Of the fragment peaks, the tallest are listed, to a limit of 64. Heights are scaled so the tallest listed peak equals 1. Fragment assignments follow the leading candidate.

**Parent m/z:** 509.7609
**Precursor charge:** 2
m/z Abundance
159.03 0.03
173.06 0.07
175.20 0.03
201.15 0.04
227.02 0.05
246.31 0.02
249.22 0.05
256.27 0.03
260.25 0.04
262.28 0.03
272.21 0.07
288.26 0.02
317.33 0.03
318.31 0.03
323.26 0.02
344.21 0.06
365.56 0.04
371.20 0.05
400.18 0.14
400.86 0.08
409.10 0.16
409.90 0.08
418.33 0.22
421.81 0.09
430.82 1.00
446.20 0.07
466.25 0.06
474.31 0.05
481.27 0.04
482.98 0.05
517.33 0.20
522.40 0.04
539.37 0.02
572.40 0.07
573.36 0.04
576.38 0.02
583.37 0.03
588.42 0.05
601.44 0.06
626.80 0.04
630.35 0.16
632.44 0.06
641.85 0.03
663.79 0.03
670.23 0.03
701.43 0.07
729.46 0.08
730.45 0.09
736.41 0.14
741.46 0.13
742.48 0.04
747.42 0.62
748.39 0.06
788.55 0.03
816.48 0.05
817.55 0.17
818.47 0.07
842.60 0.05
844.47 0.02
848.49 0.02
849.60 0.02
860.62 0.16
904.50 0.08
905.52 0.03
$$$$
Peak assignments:
y1 +R 175.20
y2 +A 246.31
y3 +A 317.33
y4 +T 418.33
y5 +V 517.33
y6 +D 632.44
y7 +N(deam) 747.42
y8 +L 860.62
y8²⁺ 430.82
b3 +SAL 272.21
b6 +N(deam)DV 601.44
b9 +TAA 844.47
y7-H2O 729.46
y7-NH3 730.45
y8-H2O²⁺ 421.81
b6-H2O 583.37
a5 474.31
a9 816.48
y7 M+1 748.39
Sequences that fit: {"SALN(deam)DVTAAR": 0.99}
Formula: C41H71N13O17 | Theoretical neutral mass: 1017.5091 Da | Error: -1.8 ppm | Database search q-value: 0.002 | Organism: Homo sapiens

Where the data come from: Sample from Homo sapiens. Sample details: strain: MDA-MB-231; material: cells; extract: avidin pulldown of biotinylated proteins. The enzyme used for digestion was trypsin. These spectra were measured on LTQ Orbitrap Velos. Fragment tolerance: 0.5 m/z.